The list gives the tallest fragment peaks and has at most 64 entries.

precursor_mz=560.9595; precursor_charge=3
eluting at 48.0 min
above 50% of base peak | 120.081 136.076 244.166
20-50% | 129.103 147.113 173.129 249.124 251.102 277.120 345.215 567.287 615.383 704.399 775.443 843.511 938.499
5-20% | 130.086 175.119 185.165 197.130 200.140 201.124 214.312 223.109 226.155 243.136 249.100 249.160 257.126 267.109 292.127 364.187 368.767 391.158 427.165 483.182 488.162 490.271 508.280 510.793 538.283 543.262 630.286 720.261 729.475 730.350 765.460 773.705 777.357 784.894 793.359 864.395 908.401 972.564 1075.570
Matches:
* LSYIEHYAPVYTPK 99%
Modified residues: none | Molecular formula: C81H117N17O22 | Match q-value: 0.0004 | Measured neutral mass: 1679.857 Da | Order taken from the database: L1-S2, I4-E5, P9-V10
Identified fragments: [(147.113, "y1"), (244.166, "y2"), (345.215, "y3"), (508.280, "y4"), (704.399, "y6"), (775.443, "y7"), (938.499, "y8"), (538.283, "y9^2+"), (201.124, "b2"), (364.187, "b3"), (129.103, "y1-H2O"), (130.086, "y1-NH3"), (226.155, "y2-H2O"), (490.271, "y4-H2O"), (173.129, "a2"), (197.130, "internal PV"), (223.109, "internal SY-CO"), (243.136, "internal IE"), (249.100, "internal EH-H2O"), (251.102, "internal SY"), (267.109, "internal EH"), (136.076, "Imm-Y")]

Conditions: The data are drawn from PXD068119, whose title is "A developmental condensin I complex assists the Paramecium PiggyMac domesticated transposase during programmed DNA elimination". The sample is from Paramecium tetraurelia. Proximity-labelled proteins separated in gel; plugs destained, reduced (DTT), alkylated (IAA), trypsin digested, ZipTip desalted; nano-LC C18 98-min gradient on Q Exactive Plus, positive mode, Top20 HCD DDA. The peptides result from digestion with trypsin.